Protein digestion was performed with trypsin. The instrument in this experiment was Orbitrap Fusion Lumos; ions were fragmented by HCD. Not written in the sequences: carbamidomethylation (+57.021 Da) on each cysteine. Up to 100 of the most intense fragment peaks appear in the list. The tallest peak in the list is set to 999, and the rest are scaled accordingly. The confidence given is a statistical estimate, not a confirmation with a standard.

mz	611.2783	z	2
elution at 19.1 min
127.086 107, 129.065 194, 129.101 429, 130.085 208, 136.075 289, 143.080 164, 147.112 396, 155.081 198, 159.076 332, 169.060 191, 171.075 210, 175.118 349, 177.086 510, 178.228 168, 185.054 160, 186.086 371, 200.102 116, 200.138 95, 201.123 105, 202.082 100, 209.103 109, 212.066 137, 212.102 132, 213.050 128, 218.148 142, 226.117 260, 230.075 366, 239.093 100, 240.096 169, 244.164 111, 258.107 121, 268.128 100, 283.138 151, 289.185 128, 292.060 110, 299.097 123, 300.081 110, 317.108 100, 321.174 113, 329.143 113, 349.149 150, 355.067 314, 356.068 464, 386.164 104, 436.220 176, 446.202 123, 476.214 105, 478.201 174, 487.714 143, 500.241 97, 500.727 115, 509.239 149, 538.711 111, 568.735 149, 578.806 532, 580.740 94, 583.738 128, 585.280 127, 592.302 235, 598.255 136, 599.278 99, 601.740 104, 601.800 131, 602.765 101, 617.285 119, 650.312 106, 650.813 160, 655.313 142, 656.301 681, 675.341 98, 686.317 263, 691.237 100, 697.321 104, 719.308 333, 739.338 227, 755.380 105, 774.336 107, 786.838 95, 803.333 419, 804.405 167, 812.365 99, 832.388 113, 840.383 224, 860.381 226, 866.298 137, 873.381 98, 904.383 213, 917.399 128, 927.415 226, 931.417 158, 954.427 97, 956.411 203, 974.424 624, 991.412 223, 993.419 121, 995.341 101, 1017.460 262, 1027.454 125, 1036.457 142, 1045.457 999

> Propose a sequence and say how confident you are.
GQYVHTGSSGAAS (confidence 99%)

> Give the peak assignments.
y2 (177.086) | y9 (774.336) | y10 (873.381) | y11 (1036.457) | b2 (186.086) | b3 (349.149) | b5 (585.280) | b6 (686.317) | b9 (917.399) | b10 (974.424) | b10^2 (487.714) | b11 (1045.457) | y2-18 (159.076) | b2-17 (169.060) | b8-18 (812.365) | b10-18 (956.411) | b11-18 (1027.454) | a11 (1017.460) | precursor-17^2 (602.765) | GAA internal (200.102) | imm(Y) (136.075)